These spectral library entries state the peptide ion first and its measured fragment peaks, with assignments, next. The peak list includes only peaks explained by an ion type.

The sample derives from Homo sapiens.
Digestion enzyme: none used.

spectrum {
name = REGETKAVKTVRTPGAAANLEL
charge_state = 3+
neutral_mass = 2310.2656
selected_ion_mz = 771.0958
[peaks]
186.0883 | 9 [internal AN]
200.1396 | 18 [internal KA]
226.1201 | 6 [internal PGA]
228.1346 | 12 [internal NL]
228.1708 | 6 [internal VK]
243.1340 | 57 [y2-H2O]
261.1443 | 14 [y2]
377.6954 | 11 [b7-H2O++]
386.7018 | 7 [b7++]
472.2203 | 13 [b4]
500.2862 | 10 [b9++]
573.2614 | 6 [b5]
669.3796 | 8 [b12-H2O++]
678.3895 | 9 [b12++]
701.3608 | 8 [b6]
841.4769 | 13 [b16++]
843.4725 | 7 [a8]
871.4679 | 10 [b8]
876.9890 | 20 [b17++]
912.5120 | 33 [b18++]
961.0274 | 14 [b19-NH3++]
969.5331 | 100 [b19++]
1017.5624 | 6 [b20-NH3++]
1026.0750 | 32 [b20++]
1090.5952 | 7 [b21++]
}
Est. probability: 0.99